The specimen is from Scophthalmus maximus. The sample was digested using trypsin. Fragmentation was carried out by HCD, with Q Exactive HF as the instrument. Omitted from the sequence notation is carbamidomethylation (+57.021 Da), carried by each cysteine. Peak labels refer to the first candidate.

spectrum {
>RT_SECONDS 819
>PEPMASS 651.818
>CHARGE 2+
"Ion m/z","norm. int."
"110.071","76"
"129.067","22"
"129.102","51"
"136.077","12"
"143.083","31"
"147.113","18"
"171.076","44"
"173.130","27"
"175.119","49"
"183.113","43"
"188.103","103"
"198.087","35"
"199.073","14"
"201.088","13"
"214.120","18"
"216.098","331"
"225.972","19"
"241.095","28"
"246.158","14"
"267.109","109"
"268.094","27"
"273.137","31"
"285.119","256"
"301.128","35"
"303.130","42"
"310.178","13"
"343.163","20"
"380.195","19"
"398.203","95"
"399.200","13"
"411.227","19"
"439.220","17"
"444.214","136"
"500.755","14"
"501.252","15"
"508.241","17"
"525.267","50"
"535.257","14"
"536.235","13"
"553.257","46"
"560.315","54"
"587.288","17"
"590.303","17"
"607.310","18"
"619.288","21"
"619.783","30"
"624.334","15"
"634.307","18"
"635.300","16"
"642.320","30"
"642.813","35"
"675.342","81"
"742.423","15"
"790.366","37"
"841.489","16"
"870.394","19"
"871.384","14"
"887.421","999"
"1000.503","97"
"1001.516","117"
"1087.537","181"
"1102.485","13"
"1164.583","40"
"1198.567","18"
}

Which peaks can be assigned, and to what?
y1 +R = 175.119 | y2 +A = 246.158 | y5 +TNV = 560.315 | y6 +D = 675.342 | y7 +D = 790.366 | y8 +P = 887.421 | y8++ = 444.214 | y9 +L = 1000.503 | y9++ = 500.755 | y10 +S = 1087.537 | b2 +NT = 216.098 | b3 +S = 303.130 | y8-NH3 = 870.394 | b2-H2O = 198.087 | b2-NH3 = 199.073 | b3-H2O = 285.119 | b4-H2O = 398.203 | a2 = 188.103 | precursor-H2O++ = 642.813 | int(NV) = 214.120 | y9++ iso1 = 501.252

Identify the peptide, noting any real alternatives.
NTSLPDDTNVAR (0.99)
Probably mixed in: HYCVVANPVSR, 2+, precursor 651.32. Ions: b2 = 301.128 | y7 = 742.423 | y8 = 841.489 | y9 = 1001.516 | y10 = 1164.583